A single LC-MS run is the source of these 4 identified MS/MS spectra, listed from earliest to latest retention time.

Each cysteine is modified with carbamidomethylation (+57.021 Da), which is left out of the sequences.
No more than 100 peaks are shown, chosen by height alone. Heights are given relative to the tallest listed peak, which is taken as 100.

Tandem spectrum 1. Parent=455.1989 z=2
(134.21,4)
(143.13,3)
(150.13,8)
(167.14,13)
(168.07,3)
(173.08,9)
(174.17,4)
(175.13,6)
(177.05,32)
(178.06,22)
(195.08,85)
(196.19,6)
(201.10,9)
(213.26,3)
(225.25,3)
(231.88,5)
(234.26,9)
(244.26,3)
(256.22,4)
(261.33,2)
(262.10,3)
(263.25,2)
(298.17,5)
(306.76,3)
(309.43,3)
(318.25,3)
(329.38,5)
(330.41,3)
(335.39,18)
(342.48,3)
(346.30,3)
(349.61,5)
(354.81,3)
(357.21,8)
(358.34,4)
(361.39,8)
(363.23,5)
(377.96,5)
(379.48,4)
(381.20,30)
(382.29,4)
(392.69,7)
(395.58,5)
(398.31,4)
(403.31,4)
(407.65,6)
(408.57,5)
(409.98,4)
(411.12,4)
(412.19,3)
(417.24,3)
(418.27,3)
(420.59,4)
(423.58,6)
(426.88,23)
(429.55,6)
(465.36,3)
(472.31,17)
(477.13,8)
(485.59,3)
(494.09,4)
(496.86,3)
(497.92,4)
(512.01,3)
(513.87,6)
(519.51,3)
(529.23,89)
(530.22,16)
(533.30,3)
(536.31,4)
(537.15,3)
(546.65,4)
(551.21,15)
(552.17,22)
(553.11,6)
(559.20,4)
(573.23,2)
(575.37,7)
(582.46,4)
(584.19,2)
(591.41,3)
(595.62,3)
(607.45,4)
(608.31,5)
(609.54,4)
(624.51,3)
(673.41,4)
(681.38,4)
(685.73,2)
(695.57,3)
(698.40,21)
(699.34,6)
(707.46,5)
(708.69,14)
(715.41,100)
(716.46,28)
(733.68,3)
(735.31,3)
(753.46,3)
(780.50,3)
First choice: GHWGHCR (confident)
Calculated mass: 908.3824 Da; Precursor neutral mass: 908.383 Da; Order not shown by the fragments: none
Peak identities: 167.14: a2, 175.13: y1, 177.05: b2-H2O, 195.08: b2, 335.39: y2, 363.23: b3-H2O, 381.20: b3, 382.29: b3 iso1, 426.88: y6^2, 472.31: y3, 529.23: y4, 530.22: y4 iso1, 575.37: b5, 698.40: y5-NH3, 699.34: y5-NH3 iso1, 715.41: y5, 716.46: y5 iso1, 735.31: b6

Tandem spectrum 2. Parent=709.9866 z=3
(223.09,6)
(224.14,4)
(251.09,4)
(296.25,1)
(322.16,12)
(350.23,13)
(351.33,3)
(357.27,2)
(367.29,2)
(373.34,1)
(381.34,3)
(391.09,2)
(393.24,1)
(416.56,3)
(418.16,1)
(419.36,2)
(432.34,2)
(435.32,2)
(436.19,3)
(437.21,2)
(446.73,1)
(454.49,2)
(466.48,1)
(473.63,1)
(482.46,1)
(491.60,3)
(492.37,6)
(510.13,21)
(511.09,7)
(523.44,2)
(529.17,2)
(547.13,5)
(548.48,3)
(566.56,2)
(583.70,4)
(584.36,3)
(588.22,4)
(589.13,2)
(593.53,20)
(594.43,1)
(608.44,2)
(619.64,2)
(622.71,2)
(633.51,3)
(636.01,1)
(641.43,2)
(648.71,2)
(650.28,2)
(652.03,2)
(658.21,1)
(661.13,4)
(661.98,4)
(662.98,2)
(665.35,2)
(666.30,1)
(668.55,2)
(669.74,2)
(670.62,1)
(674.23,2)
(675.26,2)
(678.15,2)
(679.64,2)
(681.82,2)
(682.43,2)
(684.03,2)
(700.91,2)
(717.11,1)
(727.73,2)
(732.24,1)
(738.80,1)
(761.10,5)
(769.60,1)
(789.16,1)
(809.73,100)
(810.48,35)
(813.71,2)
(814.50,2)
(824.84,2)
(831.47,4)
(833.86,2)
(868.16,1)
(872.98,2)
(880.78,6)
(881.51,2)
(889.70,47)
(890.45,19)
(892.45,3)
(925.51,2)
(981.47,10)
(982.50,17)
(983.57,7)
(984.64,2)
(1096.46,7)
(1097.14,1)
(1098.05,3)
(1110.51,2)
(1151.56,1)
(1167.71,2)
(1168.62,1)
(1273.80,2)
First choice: YWCPVTPNYDQDRAWR picked at isotope +1 (fairly confident)
Calculated mass: 2125.9428 Da; Precursor neutral mass: 2126.938 Da (M+1 peak); Order not shown by the fragments: V5-D10, Q11-D12, A14-R16
Peak identities: 322.16: a2, 350.23: b2, 351.33: b2 iso1, 432.34: y3, 510.13: b3, 511.09: b3 iso1, 588.22: y4, 593.53: y14^3, 761.10: y12^2, 809.73: y13^2, 831.47: y6, 889.70: y14^2, 982.50: y15^2

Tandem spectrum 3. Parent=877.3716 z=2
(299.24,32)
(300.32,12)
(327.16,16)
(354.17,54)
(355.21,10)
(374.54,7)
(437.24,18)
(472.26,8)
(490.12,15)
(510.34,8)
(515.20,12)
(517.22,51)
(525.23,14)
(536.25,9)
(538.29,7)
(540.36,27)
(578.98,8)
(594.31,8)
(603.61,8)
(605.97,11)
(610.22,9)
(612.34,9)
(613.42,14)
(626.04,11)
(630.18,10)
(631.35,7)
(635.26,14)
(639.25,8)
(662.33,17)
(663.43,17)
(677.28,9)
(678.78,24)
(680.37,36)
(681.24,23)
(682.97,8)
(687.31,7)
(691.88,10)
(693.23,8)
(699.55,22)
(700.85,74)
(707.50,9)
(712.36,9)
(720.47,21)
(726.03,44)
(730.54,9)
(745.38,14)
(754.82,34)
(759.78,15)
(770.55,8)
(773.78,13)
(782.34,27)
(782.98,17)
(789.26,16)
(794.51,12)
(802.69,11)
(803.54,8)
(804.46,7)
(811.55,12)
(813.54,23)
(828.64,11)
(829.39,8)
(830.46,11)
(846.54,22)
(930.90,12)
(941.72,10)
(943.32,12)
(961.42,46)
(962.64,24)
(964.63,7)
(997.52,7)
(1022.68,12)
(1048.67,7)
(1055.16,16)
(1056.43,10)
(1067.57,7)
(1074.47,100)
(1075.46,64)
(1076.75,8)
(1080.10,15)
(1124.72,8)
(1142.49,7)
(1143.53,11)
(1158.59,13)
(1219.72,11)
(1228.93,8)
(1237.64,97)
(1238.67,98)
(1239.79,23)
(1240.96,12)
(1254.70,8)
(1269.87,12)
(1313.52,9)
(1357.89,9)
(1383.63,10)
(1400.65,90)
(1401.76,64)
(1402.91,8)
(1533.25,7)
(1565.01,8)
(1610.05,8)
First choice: TAGHSASSFDIYYYGD (confident)
Calculated mass: 1752.7267 Da; Precursor neutral mass: 1752.729 Da; Order not shown by the fragments: T1-A6, S8-F9, Y14-D16
Peak identities: 354.17: y3, 355.21: y3 iso1, 517.22: y4, 525.23: b6, 594.31: b7-H2O, 612.34: b7, 662.33: y5-H2O, 680.37: y5, 700.85: b13^2, 829.39: b9-NH3, 846.54: b9, 943.32: b10-H2O, 961.42: b10, 1056.43: b11-H2O, 1074.47: b11, 1075.46: b11 iso1, 1142.49: y9, 1219.72: b12-H2O, 1237.64: b12, 1400.65: b13, 1401.76: b13 iso1

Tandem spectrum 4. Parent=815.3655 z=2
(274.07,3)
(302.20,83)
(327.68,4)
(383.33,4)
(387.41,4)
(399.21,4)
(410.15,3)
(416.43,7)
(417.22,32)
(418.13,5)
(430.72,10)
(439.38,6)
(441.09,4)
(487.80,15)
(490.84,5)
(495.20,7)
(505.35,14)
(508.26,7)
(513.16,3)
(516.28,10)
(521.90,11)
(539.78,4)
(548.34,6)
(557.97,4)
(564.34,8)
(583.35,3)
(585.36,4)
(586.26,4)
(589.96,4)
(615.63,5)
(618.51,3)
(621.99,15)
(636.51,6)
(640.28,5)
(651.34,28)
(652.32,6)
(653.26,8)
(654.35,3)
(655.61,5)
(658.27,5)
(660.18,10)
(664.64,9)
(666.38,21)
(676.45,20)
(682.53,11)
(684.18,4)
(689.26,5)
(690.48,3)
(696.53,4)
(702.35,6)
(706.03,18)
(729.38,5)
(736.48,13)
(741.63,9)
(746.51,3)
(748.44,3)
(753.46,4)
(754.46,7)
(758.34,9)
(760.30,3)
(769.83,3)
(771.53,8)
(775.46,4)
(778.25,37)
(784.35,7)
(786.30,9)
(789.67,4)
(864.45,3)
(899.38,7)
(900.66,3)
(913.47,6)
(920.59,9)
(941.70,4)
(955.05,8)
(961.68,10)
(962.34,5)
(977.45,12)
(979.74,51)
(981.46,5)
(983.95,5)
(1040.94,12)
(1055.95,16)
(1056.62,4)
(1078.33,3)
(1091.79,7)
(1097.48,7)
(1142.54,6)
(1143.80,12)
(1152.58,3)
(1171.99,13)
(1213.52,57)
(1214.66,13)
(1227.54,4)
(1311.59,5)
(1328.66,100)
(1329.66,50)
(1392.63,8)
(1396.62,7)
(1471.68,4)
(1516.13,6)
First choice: ASPFHIYYYADPEG (confident)
Calculated mass: 1628.7147 Da; Precursor neutral mass: 1628.716 Da; Order not shown by the fragments: A1-S2, P3-F4, H5-I6, P12-E13
Peak identities: 302.20: y3, 399.21: y4-H2O, 417.22: y4, 418.13: y4 iso1, 651.34: y6, 652.32: y6 iso1, 653.26: b6, 654.35: b6 iso1, 736.48: y12^2, 778.25: b13^2, 977.45: y8, 1142.54: b9, 1213.52: b10, 1214.66: b10 iso1, 1227.54: y10, 1328.66: b11, 1329.66: b11 iso1, 1471.68: y12

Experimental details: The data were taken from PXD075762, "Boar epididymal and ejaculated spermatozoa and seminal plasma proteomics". The origin of the sample is Sus scrofa domesticus. The study characterises the proteomes of boar epididymal spermatozoa, ejaculated spermatozoa and seminal plasma to identify seminal plasma proteins bound to ejaculated sperm. Pooled samples from several boars were separated by SDS-PAGE into 20 gel bands each, and each band was analysed by nanoLC-MS/MS, in technical triplicate for the sperm samples. Experimental condition: strain: Pietrain; material: ejaculated spermatozoa; health: mature fertile; fraction: gel band 18; extract: SDS extraction, SDS-PAGE in-gel tryptic digest. The digestion used trypsin. The mass spectrometer used was LTQ Orbitrap Velos, with CID as the fragmentation method. Fragment m/z values are accurate only to about 0.5.